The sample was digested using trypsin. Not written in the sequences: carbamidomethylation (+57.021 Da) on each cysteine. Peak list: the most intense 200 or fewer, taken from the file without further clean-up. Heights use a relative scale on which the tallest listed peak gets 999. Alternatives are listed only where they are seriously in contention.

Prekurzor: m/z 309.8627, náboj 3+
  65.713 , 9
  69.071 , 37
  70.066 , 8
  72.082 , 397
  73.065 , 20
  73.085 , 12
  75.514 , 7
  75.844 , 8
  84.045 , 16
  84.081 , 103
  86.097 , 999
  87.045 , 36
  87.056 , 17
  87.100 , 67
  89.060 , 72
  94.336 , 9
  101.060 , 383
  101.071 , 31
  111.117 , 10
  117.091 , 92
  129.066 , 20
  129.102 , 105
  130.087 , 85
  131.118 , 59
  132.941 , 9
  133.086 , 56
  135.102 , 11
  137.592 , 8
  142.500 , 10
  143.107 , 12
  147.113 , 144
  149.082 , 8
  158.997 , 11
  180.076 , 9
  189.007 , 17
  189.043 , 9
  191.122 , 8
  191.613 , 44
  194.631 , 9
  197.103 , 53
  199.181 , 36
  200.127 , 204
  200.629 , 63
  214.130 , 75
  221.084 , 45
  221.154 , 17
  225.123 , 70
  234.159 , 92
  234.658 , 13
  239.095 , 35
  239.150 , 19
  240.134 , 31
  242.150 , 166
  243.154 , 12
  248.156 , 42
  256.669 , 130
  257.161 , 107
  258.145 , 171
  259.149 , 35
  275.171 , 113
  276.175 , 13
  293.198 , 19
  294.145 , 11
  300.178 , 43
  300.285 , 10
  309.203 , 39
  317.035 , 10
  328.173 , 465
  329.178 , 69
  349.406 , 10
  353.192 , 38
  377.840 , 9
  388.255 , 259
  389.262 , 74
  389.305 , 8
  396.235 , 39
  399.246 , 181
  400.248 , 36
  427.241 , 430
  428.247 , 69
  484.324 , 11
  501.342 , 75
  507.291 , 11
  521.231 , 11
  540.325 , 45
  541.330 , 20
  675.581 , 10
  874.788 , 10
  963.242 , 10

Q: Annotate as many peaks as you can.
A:
147.11,y1 +K
275.17,y2 +Q
388.26,y3 +I
194.63,y3(2+)
501.34,y4 +L
214.13,b2 +GR
328.17,b3 +N
427.24,b4 +V
540.33,b5 +L
129.10,y1-18
130.09,y1-17
257.16,y2-18
258.15,y2-17
197.10,b2-17
300.18,a3
399.25,a4
242.15,int IQ
72.08,Imm-V
84.05,Imm-Q-17
84.08,Imm-K-17
86.10,Imm-L/I
87.06,Imm-N
101.07,Imm-Q
73.09,Imm-V+i
87.10,Imm-L/I+i
243.15,int IQ+i
259.15,y2-17+i
276.18,y2+i
329.18,b3+i
389.26,y3+i
400.25,a4+i
428.25,b4+i
541.33,b5+i

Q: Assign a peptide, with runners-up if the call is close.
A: GRNVLIQK (near certain, 99%)

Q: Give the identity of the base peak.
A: Ion Imm-L/I is the peak at m/z 86.097: the immonium ion of leucine or isoleucine.

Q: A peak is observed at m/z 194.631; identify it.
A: Peak at m/z 194.631, assigned y3(2+): the last 3 residues (IQK), charge 2+.

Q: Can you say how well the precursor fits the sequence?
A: By calculation the m/z is 309.8627, which means an error of +0.1 ppm.

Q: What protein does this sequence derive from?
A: Chaperonin GroEL (groEL, P42383, Helicobacter pylori), residues 34 to 41.